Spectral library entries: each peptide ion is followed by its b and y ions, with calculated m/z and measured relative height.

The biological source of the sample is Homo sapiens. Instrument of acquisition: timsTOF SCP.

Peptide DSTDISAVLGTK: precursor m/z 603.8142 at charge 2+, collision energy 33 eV
418.2660 356 y_4
419.1409 274 b_4
517.3344 414 y_5
588.3715 225 y_6
675.4036 999 y_7
788.4876 437 y_8
903.5146 180 y_9
1004.5623 175 y_10

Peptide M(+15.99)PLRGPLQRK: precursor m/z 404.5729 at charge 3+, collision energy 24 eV
321.2083 500 y_5²⁺
391.2231 450 b_7²⁺
427.7696 466 y_7²⁺
431.2725 420 y_3
484.3116 529 y_8²⁺
532.8380 999 y_9²⁺
544.3566 213 y_4
698.4308 170 y_6

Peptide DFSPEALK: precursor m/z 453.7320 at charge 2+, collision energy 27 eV
260.1969 999 y_2
263.1026 360 b_2
331.2340 538 y_3
447.1874 544 b_4
460.2766 474 y_4
557.3293 689 y_5
644.3614 405 y_6
791.4298 398 y_7

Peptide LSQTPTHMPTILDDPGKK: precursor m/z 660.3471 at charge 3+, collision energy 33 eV
329.1819 405 b_3
332.2292 317 y_3
383.1981 88 b_7²⁺
386.7136 245 y_7²⁺
429.2820 999 y_4
430.2296 373 b_4
443.2556 525 y_8²⁺
497.2448 393 b_9²⁺
542.3058 505 y_10²⁺
544.3090 329 y_5
547.7686 558 b_10²⁺
604.3106 349 b_11²⁺
607.8261 345 y_11²⁺
628.3301 76 b_6
659.3359 337 y_6
676.3556 413 y_12²⁺
726.8794 333 y_13²⁺
765.3890 465 b_7
772.4199 658 y_7
775.4058 541 y_14²⁺
775.8796 385 b_14²⁺
825.9296 862 y_15²⁺
885.5040 273 y_8
889.9589 441 y_16²⁺
896.4294 169 b_8
916.9642 409 b_17²⁺
933.4749 313 y_17²⁺
986.5517 281 y_9
1083.6045 253 y_10
1094.5299 293 b_10
1207.6140 217 b_11
1214.6449 257 y_11

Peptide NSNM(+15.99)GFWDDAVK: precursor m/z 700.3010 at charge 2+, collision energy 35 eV
316.1252 999 b_3
317.2183 440 y_3
432.2453 450 y_4
463.1606 380 b_4
547.2722 415 y_5
667.2504 290 b_6
733.3515 679 y_6
853.3298 255 b_7
880.4199 285 y_7
937.4414 215 y_8
968.3567 230 b_8
1083.3837 450 b_9
1084.4768 260 y_9
1154.4208 440 b_10
1198.5198 355 y_10

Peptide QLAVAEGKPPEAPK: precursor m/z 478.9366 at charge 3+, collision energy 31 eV
244.1656 389 y_2
313.1870 524 b_3
315.2027 310 y_3
319.6790 352 y_6²⁺
383.7265 306 y_7²⁺
412.2554 475 b_4
444.2453 227 y_4
476.7585 337 y_9²⁺
512.2771 319 y_10²⁺
541.2980 506 y_5
596.3220 196 b_12²⁺
597.3299 181 y_12²⁺
638.3508 999 y_6
766.4457 55 y_7
823.4672 211 y_8
894.5043 147 b_9
952.5098 28 y_9
1023.5469 153 y_10

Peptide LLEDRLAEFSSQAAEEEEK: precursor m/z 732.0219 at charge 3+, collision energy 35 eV
276.1554 999 y_2
356.2180 470 b_3
467.2116 420 y_8²⁺
544.2928 695 b_9²⁺
663.2832 644 y_5
734.3203 630 y_6
784.3597 724 y_14²⁺
805.3574 456 y_7
811.4672 543 b_7
933.4160 362 y_8
940.5098 232 b_8
984.4451 565 y_17²⁺
1087.5782 644 b_9
1107.4800 405 y_10

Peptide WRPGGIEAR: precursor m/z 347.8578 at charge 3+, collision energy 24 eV
343.1877 207 b_2
375.1987 900 y_3
545.3042 999 y_5
554.2834 342 b_5
602.3256 711 y_6
699.3784 864 y_7

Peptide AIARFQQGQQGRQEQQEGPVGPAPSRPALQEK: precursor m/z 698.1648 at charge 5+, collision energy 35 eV
344.2005 497 b_6²⁺
404.2140 611 y_3
408.2298 726 b_7²⁺
412.2667 462 b_4
436.7405 477 b_8²⁺
500.7698 870 b_9²⁺
513.2905 919 y_9²⁺
548.8091 696 y_10²⁺
559.3351 249 b_5
564.7991 517 b_10²⁺
588.3351 586 y_5
593.3098 45 b_11²⁺
597.3355 999 y_11²⁺
625.8462 969 y_12²⁺
671.3604 671 b_12²⁺
675.3804 492 y_13²⁺
685.3879 323 y_6
687.3937 646 b_6
723.9068 910 y_14²⁺
735.3896 616 b_13²⁺
752.4175 378 y_15²⁺
799.9109 512 b_14²⁺
815.4523 333 b_7
816.9388 403 y_16²⁺
863.9402 363 b_15²⁺
872.4737 288 b_8
927.9695 482 b_16²⁺
928.5211 209 y_8
992.4908 139 b_17²⁺
1000.5323 547 b_9
1021.0015 472 b_18²⁺
1025.5739 273 y_9
1096.6110 393 y_10
1119.0621 502 b_20²⁺
1128.5908 249 b_10
1193.6637 313 y_11
1250.6852 283 y_12

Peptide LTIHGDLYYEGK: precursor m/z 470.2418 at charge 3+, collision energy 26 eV
333.1768 307 y_3
386.6974 182 y_6²⁺
496.2402 423 y_4
522.3035 180 b_5
541.2511 999 y_9²⁺
597.7931 258 y_10²⁺
637.3304 226 b_6
648.3170 316 y_11²⁺
659.3035 391 y_5
750.4145 197 b_7
772.3876 269 y_6
887.4146 200 y_7
913.4778 258 b_8
944.4360 313 y_8
1081.4949 217 y_9